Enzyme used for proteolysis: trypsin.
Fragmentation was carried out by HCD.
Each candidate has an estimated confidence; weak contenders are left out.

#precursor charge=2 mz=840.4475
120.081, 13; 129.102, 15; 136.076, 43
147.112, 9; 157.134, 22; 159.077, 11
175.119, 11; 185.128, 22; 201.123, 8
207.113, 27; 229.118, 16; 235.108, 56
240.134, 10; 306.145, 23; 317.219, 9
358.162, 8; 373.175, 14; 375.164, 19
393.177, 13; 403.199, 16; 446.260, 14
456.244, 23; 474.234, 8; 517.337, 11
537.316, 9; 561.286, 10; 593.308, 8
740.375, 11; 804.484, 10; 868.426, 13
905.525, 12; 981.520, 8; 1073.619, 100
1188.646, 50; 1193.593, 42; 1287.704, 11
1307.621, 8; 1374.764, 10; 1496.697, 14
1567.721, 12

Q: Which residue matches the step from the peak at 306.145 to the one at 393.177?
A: Spacing 87.032 -> serine (S), residue mass 87.032.

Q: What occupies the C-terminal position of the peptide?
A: K, that is, lysine.

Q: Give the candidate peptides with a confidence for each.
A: YAASVDPATSSLTVGLK
Estimated confidence: confident, 99%

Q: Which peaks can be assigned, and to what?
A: {"y1": 147.112, "y3": 317.219, "y5": 517.337, "y8": 804.484, "y9": 905.525, "y11": 1073.619, "y11^2": 537.316, "y12": 1188.646, "y13": 1287.704, "y14": 1374.764, "b2": 235.108, "b3": 306.145, "b4": 393.177, "y1-H2O": 129.102, "b4-H2O": 375.164, "b5-H2O": 474.234, "a2": 207.113, "internal AS": 159.077, "internal SL": 201.123, "imm Y": 136.076}